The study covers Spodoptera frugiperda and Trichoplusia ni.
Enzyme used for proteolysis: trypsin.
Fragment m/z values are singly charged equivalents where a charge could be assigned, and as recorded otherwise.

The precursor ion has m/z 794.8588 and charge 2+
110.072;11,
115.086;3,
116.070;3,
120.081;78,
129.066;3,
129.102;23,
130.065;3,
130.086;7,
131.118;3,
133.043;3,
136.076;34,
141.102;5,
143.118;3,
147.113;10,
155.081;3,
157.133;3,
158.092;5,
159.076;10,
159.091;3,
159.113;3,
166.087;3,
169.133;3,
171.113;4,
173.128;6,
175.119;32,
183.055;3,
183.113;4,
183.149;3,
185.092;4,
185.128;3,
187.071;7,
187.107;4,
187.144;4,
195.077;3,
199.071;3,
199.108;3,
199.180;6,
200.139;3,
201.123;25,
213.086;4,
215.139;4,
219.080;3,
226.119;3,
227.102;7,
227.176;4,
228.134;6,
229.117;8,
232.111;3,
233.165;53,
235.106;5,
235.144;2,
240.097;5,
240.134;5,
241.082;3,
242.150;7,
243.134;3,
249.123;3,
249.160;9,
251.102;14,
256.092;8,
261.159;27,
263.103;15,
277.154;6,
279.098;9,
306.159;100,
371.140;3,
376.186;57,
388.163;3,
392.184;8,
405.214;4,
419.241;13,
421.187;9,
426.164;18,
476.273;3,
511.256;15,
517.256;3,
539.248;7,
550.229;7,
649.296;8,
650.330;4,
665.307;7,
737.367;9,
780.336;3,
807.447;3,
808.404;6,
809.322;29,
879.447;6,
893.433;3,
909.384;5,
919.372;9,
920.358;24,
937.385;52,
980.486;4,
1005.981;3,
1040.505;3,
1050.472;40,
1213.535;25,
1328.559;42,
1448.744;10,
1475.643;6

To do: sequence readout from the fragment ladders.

Precursor m/z = 794.8588, charge = 2+, neutral mass = 1587.703 Da.

y ions in order from the C-terminus, measured from water plus a proton (19.018):
y1 175.119: +156.101 = R
y2 306.159: +131.040 = M
y3 421.187: +115.028 = D
y4 550.229: +129.042 = E
y5 649.296: +99.067 = V
y6 809.322: +160.026 = C(+57.02)
y7 937.385: +128.063 = Q
y8 1050.472: +113.087 = L/I
y9 1213.535: +163.063 = Y
y10 1328.559: +115.024 = D
The gap from the last y ion to the whole peptide (MH+) is 260.15, which corresponds to perhaps F + L/I (order unknown)

b ladder, starting at 1.007 for a proton, read from the N-terminus:
b2 261.159: +260.152 = perhaps F + L/I (order unknown)
b3 376.186: +115.027 = D
b4 539.248: +163.062 = Y

The steps fix [260.152 Da]DYLQC[+57.0215]VEDMR, where a mass stands for residues that they leave open. L = Leu or Ile.

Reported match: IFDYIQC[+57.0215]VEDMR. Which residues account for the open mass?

IF accounts for the 260.152 gap (calc. 260.152).
Total: 1587.706 Da calculated, 1587.703 Da from the precursor.

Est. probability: 99%
Fragment assignments:
immonium F	120.081
immonium C(cam)	133.043
immonium Y	136.076
y1-NH3	158.092
y1	175.119
int(VE-CO)	201.123
int(VE)	229.117
a2	233.165
int(FD-CO)	235.106
int(IQ)	242.150
int(YI-CO)	249.160
int(DY-CO)	251.102
b2	261.159
int(FD)	263.103
int(YI)	277.154
int(DY)	279.098
y2	306.159
b3	376.186
int(QC[+57.0215]V)	388.163
int(DYI)	392.184
int(YIQ)	405.214
y3	421.187
int(FDY)	426.164
a4	511.256
b4	539.248
y4	550.229
y5	649.296
y6	809.322
y7-H2O	919.372
y7-NH3	920.358
y7	937.385
y8	1050.472
y9	1213.535
y10	1328.559